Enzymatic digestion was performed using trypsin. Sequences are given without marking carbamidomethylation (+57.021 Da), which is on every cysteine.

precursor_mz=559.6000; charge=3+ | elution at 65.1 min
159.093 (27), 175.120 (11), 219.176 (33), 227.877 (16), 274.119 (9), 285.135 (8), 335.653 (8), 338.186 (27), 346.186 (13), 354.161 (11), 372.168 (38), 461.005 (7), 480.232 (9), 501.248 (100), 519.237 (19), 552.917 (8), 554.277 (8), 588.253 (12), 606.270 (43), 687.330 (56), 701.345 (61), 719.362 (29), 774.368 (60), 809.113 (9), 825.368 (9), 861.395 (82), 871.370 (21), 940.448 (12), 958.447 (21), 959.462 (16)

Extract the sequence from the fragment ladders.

A precursor at m/z 559.6000 with charge 3+ means a neutral mass of 1675.778 Da.

The y series is read from the C-terminus and starts from water plus a proton (19.018):
y1 175.120: +156.102 = R
y2 338.186: +163.066 = Y
y3 501.248: +163.062 = Y
y4 687.330: +186.082 = W
y5 774.368: +87.038 = S
y6 861.395: +87.027 = S
y7 958.447: +97.052 = P
Mass difference, last y ion to MH+: 718.34 = a gap that this step does not resolve

b-ion ladder, read starting at the N-terminus, from a single proton (1.007):
b 372.168: +371.161 = a gap that this step does not resolve
b 519.237: +147.069 = F
b 606.270: +87.033 = S
b 719.362: +113.092 = L/I

Sequence with mass gaps: <371.161>FSLPSSWYYR. L stands for leucine or isoleucine, which have the same mass.

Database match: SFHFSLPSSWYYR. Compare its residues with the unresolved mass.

371.161 Da is SFH, whose residues add up to 371.159.
Total: 1675.778 Da calculated, 1675.778 Da from the precursor.

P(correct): 99%
Interpreted peaks: {"y1": 175.120, "y2": 338.186, "y3": 501.248, "y4": 687.330, "y5": 774.368, "y6": 861.395, "y7": 958.447, "b3": 372.168, "b4": 519.237, "b5": 606.270, "b6": 719.362, "y4-NH3++": 335.653, "b3-H2O": 354.161, "b5-H2O": 588.253, "b6-H2O": 701.345, "int. SW": 274.119, "int. FH": 285.135, "imm W": 159.093}